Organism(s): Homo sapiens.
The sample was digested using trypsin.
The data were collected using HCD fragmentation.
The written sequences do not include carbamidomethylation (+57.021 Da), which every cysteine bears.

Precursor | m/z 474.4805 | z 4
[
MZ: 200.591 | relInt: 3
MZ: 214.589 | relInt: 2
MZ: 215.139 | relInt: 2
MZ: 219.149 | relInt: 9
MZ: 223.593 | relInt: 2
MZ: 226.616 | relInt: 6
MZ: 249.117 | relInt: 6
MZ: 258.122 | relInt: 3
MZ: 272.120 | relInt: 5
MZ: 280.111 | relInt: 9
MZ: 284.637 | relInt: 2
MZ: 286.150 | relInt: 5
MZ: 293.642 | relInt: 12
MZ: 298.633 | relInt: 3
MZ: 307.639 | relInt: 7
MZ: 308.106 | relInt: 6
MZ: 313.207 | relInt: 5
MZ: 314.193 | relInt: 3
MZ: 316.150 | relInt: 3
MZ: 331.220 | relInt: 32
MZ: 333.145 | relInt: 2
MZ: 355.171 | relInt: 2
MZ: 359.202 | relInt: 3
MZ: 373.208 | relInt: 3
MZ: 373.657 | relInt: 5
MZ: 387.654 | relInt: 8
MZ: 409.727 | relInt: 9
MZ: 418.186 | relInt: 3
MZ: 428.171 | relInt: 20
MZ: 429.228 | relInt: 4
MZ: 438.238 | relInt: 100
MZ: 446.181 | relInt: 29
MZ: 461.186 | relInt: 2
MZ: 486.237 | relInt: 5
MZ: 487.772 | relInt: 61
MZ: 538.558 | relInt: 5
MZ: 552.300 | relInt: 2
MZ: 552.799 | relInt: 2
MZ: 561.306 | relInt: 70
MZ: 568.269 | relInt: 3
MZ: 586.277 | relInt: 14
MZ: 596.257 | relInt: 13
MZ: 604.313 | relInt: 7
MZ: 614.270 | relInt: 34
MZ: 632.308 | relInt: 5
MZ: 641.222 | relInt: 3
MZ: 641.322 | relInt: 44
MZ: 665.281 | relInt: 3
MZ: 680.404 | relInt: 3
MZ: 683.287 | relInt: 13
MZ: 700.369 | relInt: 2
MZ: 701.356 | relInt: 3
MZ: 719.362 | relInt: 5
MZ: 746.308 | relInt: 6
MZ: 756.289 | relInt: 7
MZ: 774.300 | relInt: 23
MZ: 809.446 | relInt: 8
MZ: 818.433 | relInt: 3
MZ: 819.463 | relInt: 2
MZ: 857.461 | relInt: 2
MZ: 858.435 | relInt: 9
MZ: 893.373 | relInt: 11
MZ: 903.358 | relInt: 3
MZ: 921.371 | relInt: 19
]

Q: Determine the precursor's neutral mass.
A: That works out to 1893.893 Da: (m/z − 1.00728) × 4.

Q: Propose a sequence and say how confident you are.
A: ERCPACFVGTITGDRR
P(correct): 0.99

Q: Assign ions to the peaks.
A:
b3-H2O++ 214.59
int TI 215.14
b3++ 223.59
b4++ 272.12
int CF-CO 280.11
b2 286.15
b5-H2O++ 298.63
b5++ 307.64
int CF 308.11
y2-H2O 313.21
y2-NH3 314.19
y2 331.22
y6++ 359.20
int GTIT 373.21
b6++ 387.65
y7++ 409.73
a3 418.19
b3-H2O 428.17
y8++ 438.24
b3 446.18
b7++ 461.19
y4-NH3 486.24
y9++ 487.77
y10-H2O++ 552.30
y10-H2O++ 13C 552.80
y10++ 561.31
a5 586.28
b5-H2O 596.26
y5 604.31
b5 614.27
parent+++ 632.31
y11++ 641.32
y6-NH3 700.37
a6 746.31
b6-H2O 756.29
b6 774.30
y8-H2O 857.46
y8-NH3 858.44
a7 893.37
b7-H2O 903.36
b7 921.37

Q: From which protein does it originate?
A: Phosphoribosylformylglycinamidine synthase (PFAS, O15067), residues 582 to 597.

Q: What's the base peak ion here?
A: mz=438.238; ion=y8++; description=the last 8 residues (GTITGDRR), charge 2+

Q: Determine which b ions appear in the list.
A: b2, b3, b4, b5, b6 and b7.

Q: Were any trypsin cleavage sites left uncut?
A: The chain stayed uncut after R2 and R15, which makes 2.